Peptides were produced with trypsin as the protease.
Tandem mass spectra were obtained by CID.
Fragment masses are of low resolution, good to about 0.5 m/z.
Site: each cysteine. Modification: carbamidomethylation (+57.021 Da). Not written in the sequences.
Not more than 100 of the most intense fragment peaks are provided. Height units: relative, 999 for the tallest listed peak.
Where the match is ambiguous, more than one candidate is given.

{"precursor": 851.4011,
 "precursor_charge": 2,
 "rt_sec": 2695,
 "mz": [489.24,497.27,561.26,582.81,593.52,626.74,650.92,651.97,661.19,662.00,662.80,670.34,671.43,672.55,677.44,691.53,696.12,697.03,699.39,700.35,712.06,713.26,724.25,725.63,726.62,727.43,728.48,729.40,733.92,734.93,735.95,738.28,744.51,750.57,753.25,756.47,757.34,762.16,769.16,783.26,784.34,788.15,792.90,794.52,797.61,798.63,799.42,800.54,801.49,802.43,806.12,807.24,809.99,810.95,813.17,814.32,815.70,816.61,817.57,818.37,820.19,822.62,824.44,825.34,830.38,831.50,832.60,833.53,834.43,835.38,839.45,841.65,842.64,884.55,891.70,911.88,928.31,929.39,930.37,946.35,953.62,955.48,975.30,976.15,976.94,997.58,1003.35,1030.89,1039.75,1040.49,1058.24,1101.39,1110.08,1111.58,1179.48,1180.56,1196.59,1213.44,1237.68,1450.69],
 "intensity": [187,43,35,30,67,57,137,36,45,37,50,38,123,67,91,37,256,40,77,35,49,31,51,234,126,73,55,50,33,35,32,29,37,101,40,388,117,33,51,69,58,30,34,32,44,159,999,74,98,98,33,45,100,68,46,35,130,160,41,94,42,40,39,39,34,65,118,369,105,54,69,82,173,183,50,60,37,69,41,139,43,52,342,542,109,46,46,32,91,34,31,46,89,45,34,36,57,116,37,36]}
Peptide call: DSGGNCNLQGPIGGSIR (confidence 90%)
Chemical formula: C67H112N24O26S | Precursor mass error: -1.4 ppm | Matched intensity: 21% | Order not shown by the fragments: D1-S2, G3-C6, P11-I12, G13-R17
Labelled peaks: 489.24 is y5, 699.39 is y7, 700.35 is y7 M+1, 750.57 is y15^2, 756.47 is y8, 757.34 is y8 M+1, 818.37 is b8, 842.64 is precursor-18^2, 884.55 is y9, 928.31 is b9-18, 929.39 is b9-17, 930.37 is b9-17 M+1, 946.35 is b9, 997.58 is y10, 1003.35 is b10, 1111.58 is y11, 1213.44 is b12